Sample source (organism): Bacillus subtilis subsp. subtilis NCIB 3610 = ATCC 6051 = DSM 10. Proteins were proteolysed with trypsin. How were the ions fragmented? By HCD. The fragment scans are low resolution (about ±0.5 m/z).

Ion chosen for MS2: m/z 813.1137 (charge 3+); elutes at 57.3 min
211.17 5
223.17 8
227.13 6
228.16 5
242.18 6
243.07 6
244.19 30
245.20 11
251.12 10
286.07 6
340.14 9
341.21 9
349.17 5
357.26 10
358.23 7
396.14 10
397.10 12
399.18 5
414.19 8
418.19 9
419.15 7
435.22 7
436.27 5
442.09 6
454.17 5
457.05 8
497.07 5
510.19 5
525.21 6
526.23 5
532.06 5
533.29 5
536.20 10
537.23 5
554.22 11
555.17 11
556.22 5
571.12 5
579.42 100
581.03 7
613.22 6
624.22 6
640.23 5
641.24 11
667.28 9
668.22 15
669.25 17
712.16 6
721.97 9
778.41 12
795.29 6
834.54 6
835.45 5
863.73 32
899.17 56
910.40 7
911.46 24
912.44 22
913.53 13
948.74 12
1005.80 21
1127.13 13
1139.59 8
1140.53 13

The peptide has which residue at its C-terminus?
Arginine, R.

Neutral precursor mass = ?
Take the m/z, subtract 1.00728, multiply what remains by 3, and you get 2436.319 Da.

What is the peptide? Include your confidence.
ALGDANVAGIIVADPLIIETC(cam)RR
ID confidence: 0.99

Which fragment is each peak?
m/z 834.54: y6
m/z 579.42: y9²⁺
m/z 721.97: y12²⁺
m/z 778.41: y13²⁺
m/z 863.73: y15²⁺
m/z 899.17: y16²⁺
m/z 948.74: y17²⁺
m/z 1005.80: y18²⁺
m/z 1127.13: y21²⁺
m/z 242.18: b3
m/z 357.26: b4
m/z 641.24: b7
m/z 1139.59: y9-H2O
m/z 1140.53: y9-NH3
m/z 525.21: b6-NH3
m/z 624.22: b7-NH3